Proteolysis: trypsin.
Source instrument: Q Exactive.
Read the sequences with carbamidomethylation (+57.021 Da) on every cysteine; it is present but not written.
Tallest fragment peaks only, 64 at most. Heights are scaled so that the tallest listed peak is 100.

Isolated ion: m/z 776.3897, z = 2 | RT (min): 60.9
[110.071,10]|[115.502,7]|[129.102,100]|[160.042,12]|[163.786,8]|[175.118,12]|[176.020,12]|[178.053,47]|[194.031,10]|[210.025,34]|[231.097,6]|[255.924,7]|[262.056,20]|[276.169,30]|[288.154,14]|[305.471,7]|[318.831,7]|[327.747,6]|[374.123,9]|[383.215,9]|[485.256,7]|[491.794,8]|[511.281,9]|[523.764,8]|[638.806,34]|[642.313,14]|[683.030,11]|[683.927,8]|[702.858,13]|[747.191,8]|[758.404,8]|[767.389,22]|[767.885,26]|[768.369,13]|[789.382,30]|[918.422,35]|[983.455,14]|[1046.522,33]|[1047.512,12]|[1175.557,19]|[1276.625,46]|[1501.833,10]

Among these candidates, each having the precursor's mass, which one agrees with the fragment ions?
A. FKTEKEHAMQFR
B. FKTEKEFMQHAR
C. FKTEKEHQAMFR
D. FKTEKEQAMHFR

B.

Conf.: 0.99
Fragment assignments: 175.118 y1; 383.215 y3; 511.281 y4; 642.313 y5; 789.382 y6; 918.422 y7; 1046.522 y8; 523.764 y8^2+; 1175.557 y9; 1276.625 y10; 638.806 y10^2+; 702.858 y11^2+; 276.169 b2; 767.389 parent-18^2+; 767.885 parent-17^2+; 231.097 internal-TE; 110.071 imm H